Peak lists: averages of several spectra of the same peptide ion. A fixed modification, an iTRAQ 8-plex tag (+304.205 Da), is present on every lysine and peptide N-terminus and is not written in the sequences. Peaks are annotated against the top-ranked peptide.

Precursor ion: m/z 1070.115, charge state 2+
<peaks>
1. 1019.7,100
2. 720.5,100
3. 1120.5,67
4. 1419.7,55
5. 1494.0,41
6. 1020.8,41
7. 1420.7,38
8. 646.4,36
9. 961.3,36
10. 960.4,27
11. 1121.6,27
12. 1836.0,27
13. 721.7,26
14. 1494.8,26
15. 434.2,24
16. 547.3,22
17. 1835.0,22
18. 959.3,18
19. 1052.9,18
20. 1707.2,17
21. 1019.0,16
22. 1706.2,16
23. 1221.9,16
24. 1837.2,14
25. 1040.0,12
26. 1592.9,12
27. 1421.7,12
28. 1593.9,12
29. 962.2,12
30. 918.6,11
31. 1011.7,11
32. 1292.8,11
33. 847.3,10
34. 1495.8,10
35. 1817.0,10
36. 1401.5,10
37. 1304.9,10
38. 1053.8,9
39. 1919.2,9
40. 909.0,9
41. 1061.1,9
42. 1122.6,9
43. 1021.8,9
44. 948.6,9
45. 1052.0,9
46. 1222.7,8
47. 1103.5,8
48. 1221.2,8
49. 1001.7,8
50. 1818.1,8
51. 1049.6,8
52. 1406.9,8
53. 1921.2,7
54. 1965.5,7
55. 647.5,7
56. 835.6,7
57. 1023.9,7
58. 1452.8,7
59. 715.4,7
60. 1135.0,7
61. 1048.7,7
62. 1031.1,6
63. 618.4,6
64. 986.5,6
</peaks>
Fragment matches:
720.5  y3 +KLR
835.6  y4 +D
948.6  y5 +L
1019.7  y6 +A
1221.9  y8 +SD
1292.8  y9 +A
1406.9  y10 +N
1494.0  y11 +S
1592.9  y12 +V
1706.2  y13 +L
434.2  b1 +E
547.3  b2 +L
646.4  b3 +V
847.3  b5 +SN
918.6  b6 +A
1120.5  b8 +SD
1419.7  b11 +ALD
1001.7  y6-H2O
715.4  b4-H2O
1103.5  b8-NH3
1835.0  b12-NH3
618.4  a3
1061.1  p-H2O++
647.5  b3 13C
721.7  y3 13C
1020.8  y6 13C
1121.6  b8 13C
1222.7  y8 13C
1420.7  b11 13C
1494.8  y11 13C
1593.9  y12 13C
1707.2  y13 13C
1836.0  b12-NH3 13C
Best hit: ELVSNASDALDKLR
Certainty: 0.99
Lower-ranked matches: none in contention
Modifications: only the fixed ones
Elemental formula: C78[13C]14H159N25[15N]2O30
Theoretical neutral mass: 2138.2157 Da
Backbone bonds with an ion: 10 of 13
Source protein: Heat shock protein 90-5, chloroplastic (HSP90-5, Q9SIF2)
Protein positions: 106-119
Stretches of unproven order: S7-D8, K12-R14

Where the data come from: In terms of species, the sample is from Arabidopsis thaliana. MS/MS fragmentation: CID. MS2 resolution: low (0.5 m/z tolerance).